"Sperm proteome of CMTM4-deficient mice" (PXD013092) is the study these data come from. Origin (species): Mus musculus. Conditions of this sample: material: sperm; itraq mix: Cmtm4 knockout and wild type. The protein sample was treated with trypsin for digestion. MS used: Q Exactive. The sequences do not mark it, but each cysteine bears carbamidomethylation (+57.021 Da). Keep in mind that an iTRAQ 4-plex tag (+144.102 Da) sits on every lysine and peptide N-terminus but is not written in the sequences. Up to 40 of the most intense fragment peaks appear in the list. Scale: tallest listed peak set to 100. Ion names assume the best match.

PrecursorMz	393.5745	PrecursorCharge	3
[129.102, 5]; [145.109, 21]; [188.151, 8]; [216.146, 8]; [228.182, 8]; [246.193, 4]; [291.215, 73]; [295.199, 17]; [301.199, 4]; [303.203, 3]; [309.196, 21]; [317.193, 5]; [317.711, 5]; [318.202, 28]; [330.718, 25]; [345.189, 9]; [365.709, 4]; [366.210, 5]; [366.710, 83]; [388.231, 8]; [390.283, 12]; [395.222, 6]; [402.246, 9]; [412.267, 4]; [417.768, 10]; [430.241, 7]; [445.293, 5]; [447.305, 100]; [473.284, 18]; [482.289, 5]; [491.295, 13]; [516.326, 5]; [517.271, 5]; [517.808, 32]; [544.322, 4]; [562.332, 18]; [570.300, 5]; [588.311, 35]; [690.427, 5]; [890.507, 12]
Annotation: 145.109 (intact tag); 188.151 (a(1)); 216.146 (b(1)); 291.215 (y(1)); 309.196 (b(3)^2+); 317.193 (a(2)); 345.189 (b(2)); 366.710 (b(4)^2+); 388.231 (internal KN[Deamidated]); 390.283 (y(2)); 395.222 (b(5)^2+); 402.246 (internal EK); 417.768 (y(5)^2+); 447.305 (y(3)); 473.284 (y(6)-18^2+); 482.289 (y(6)^2+); 517.271 (internal EKN[Deamidated]); 544.322 (y(4)-18); 562.332 (y(4))
Sequence: AEKN[Deamidated]GVK - 0.99
PTMs: deamidation on N4 | Molecular formula: C43[13C]9H91N12[15N]3O15 | Calculated mass: 1177.7032 Da | Intensity explained: 65% | Cleavages seen: 6 of 6 | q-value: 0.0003 | Neutral mass: 1177.702 Da